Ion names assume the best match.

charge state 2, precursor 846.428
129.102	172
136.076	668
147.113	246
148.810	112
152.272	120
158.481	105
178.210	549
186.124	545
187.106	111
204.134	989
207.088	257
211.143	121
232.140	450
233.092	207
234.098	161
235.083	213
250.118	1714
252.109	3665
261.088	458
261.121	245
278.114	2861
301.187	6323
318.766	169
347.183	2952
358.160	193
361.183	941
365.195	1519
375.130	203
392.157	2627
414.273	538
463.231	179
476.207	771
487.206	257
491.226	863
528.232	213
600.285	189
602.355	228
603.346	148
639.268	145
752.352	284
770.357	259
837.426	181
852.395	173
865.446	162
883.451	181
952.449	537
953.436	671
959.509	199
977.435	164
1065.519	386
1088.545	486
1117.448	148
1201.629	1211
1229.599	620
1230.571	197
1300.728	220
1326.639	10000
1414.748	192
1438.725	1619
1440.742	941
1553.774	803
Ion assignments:
301.187	y3
278.114	b2
392.157	b3
250.118	a2
1201.629	y11
204.134	y2
491.226	b4
136.076	imm Y
186.124	y2-H2O
414.273	y4
1088.545	y10
261.088	b2-NH3
487.206	internal LEDE
147.113	y1
602.355	y6
375.130	b3-NH3
959.509	y9
358.160	internal LED
1414.748	y13
837.426	precursor-H2O²⁺
463.231	a4
129.102	y1-H2O
977.435	b8
187.106	y2-NH3
Candidate peptides: {"NYNVLEDELSTIPGK": "almost certain, 99%"}
Mods: none | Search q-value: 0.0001 | Protein: Ribosomal L1 domain-containing protein CG13096 (LOC113492171, A0A7E5VAL6) | Neutral mass: 1690.841 Da

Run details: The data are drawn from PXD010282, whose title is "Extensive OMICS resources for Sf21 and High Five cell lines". Organisms in this study: Spodoptera frugiperda and Trichoplusia ni. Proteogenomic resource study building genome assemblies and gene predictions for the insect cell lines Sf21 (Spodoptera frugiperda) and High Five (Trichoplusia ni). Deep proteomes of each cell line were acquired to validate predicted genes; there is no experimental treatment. Sample conditions: strain: High Five; material: cells; extract: tryptic peptides, high pH reversed-phase prefractionated; method: MaxQuant Andromeda peak list, HCD FTMS. The digesting enzyme was trypsin. Fragment peaks have been charge-reduced to 1+ wherever their charge could be determined.